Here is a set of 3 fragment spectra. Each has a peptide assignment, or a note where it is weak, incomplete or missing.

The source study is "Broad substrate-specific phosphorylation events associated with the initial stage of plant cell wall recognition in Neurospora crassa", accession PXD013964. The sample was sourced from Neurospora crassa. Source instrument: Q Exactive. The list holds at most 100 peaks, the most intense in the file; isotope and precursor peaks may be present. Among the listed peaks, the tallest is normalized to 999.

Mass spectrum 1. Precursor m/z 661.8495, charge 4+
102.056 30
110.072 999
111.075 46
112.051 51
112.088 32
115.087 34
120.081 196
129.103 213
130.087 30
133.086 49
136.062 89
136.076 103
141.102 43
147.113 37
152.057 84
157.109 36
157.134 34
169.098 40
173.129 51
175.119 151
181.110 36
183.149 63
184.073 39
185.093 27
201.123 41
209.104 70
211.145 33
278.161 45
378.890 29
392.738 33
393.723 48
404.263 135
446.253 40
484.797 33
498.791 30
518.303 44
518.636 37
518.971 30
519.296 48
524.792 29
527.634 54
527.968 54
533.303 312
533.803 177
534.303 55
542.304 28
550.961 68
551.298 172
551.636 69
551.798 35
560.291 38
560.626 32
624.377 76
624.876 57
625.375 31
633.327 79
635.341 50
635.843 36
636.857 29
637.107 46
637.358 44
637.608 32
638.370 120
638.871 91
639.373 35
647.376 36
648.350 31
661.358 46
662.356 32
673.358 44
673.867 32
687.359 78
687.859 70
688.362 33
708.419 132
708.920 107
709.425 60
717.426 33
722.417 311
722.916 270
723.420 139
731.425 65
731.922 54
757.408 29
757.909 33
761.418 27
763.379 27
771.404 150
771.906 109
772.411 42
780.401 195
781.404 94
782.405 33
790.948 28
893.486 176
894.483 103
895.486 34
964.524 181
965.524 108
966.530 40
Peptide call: RFAAPSRPLS(+79.97)PLPAHALFNDKTR via the M+2 peak (high)
Formula: C116H185N36O33P
Matched peaks:
ion	m/z
y1	175.119
y3	404.263
y5	633.327
y6	780.401
y7	893.486
y8	964.524
y9(2+)	551.298
y11(2+)	635.341
b4	446.253
b7(2+)	393.723
b9(2+)	498.791
b12(2+)	687.359
b14(2+)	771.404
b15(3+)	560.291
y1-H2O	157.109
y6-NH3	763.379
b10-H3PO4(2+)	533.303
b12-H3PO4(2+)	638.370
b14-H3PO4(2+)	722.417
b15-H3PO4(2+)	790.948
p-H3PO4(4+)	636.857
p(4+)	661.358
internal-AP-CO	141.102
internal-AP	169.098
internal-AH-CO	181.110
internal-PL-CO	183.149
internal-PS	185.093
internal-AH	209.104
internal-PL	211.145
H immonium	110.072
R-NH3 immonium	112.088
F immonium	120.081
H immonium+i	111.075
b10-H3PO4(2+)+i	533.803
b10-H3PO4(2+)+2i	534.303
y9(2+)+i	551.798
b15(3+)+i	560.626
y11(2+)+i	635.843
p-H3PO4(4+)+i	637.107
p-H3PO4(4+)+2i	637.358
p-H3PO4(4+)+3i	637.608
b12-H3PO4(2+)+i	638.871
b12-H3PO4(2+)+2i	639.373
b12(2+)+i	687.859
b12(2+)+2i	688.362
b14-H3PO4(2+)+i	722.916
b14-H3PO4(2+)+2i	723.420
b14(2+)+i	771.906
b14(2+)+2i	772.411
y6+i	781.404
y6+2i	782.405
y7+i	894.483
y7+2i	895.486
y8+i	965.524
y8+2i	966.530

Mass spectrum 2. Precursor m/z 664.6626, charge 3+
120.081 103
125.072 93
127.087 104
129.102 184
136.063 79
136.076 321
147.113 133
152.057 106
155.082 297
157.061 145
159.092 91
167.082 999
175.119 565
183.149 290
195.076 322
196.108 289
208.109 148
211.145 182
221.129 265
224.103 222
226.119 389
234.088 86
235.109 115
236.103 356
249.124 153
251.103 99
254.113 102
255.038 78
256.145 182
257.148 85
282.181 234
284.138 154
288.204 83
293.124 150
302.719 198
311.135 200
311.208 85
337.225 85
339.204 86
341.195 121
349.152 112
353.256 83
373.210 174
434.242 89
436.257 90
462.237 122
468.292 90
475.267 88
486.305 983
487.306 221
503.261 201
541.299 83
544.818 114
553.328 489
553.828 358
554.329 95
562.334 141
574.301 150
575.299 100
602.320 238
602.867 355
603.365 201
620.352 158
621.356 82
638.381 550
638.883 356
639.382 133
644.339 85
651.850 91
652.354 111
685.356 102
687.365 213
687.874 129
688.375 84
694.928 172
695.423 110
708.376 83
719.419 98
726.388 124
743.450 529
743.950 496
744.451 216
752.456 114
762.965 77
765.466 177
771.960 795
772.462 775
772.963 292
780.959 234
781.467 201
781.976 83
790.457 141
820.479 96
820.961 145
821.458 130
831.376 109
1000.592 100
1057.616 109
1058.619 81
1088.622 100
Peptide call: SS(+79.97)PGPLAVPSRPVT(+79.97)PTLR (medium) / S(+79.97)SPGPLAVPSRPVT(+79.97)PTLR (very low)
Positional isomers that this scan does not fully resolve.
Matched peaks under the best match:
ion	m/z
y1	175.119
y2	288.204
y4	486.305
y10(2+)	602.320
y11(2+)	651.850
y12(2+)	687.365
y15(2+)	820.961
b2	255.038
y4-H2O	468.292
y7-H3PO4	765.466
y10-H3PO4(2+)	553.328
y11-H3PO4(2+)	602.867
y12-H3PO4(2+)	638.381
y13-H3PO4(2+)	694.928
y14-H3PO4(2+)	743.450
y15-H3PO4(2+)	771.960
y16-H3PO4(2+)	820.479
b2-H3PO4	157.061
b3-H3PO4	254.113
b4-H3PO4	311.135
internal-PLA	282.181
internal-GPLA	339.204
internal-PSR	341.195
internal-PGPLA	436.257
y4+i	487.306
y10-H3PO4(2+)+i	553.828
y10-H3PO4(2+)+2i	554.329
y11-H3PO4(2+)+i	603.365
y12-H3PO4(2+)+i	638.883
y12-H3PO4(2+)+2i	639.382
y11(2+)+i	652.354
y12(2+)+i	687.874
y12(2+)+2i	688.375
y13-H3PO4(2+)+i	695.423
y14-H3PO4(2+)+i	743.950
y14-H3PO4(2+)+2i	744.451
y15-H3PO4(2+)+i	772.462
y15-H3PO4(2+)+2i	772.963
y15(2+)+i	821.458

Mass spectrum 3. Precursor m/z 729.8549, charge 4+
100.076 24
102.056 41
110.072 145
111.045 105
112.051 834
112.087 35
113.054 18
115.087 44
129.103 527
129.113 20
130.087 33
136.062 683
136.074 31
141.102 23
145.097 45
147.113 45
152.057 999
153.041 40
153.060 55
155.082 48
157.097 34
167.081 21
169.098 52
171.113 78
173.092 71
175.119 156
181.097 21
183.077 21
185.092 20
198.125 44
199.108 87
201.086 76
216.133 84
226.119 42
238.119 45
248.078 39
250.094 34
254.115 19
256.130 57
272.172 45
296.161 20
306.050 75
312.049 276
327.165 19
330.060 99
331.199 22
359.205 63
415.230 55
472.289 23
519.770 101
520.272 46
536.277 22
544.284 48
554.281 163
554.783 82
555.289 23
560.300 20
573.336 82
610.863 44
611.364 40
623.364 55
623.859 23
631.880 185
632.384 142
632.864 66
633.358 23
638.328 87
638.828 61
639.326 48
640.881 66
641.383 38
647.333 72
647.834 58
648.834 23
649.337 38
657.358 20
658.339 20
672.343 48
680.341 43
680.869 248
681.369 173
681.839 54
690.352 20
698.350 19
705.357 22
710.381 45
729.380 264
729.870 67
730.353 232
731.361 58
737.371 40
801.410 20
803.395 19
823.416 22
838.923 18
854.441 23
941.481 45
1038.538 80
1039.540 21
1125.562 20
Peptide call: no peptide assigned